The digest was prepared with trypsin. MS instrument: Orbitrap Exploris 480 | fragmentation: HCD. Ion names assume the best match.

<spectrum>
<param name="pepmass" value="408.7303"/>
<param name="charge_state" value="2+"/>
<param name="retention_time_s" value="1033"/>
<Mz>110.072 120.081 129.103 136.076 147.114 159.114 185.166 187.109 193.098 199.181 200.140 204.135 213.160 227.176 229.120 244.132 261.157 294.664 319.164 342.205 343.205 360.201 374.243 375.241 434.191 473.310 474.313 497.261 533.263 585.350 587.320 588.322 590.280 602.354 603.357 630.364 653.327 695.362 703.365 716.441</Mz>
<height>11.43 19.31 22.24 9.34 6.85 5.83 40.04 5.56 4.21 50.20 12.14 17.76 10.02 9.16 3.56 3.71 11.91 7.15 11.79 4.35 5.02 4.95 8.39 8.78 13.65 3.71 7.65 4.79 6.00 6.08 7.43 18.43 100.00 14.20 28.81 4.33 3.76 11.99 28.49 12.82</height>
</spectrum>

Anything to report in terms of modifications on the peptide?
No, none.

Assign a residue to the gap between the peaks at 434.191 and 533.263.
Spacing 99.072 -> valine (V), residue mass 99.068.

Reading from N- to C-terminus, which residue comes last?
K, lysine.

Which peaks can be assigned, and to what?
mz,ion
147.114,y1+ +K
204.135,y2+ +G
319.164,y3+ +D
434.191,y4+ +D
533.263,y5+ +V
590.280,y6+ +G
703.365,y7+ +L
227.176,b2+ +LL
129.103,y1-H2O+
187.109,y2-NH3+
199.181,a2+

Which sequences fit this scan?
LLGVDDGK
Confidence in the match: 99%

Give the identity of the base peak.
That peak, m/z 590.280, is y6+: the last 6 residues (GVDDGK), charge 1+.

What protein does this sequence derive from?
YfbU family protein (DVU_0227, Q72FI6, Nitratidesulfovibrio vulgaris), residues 77 to 84.

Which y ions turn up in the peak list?
y1, y2, y3, y4, y5, y6 and y7.

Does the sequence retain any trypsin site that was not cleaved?
None were missed.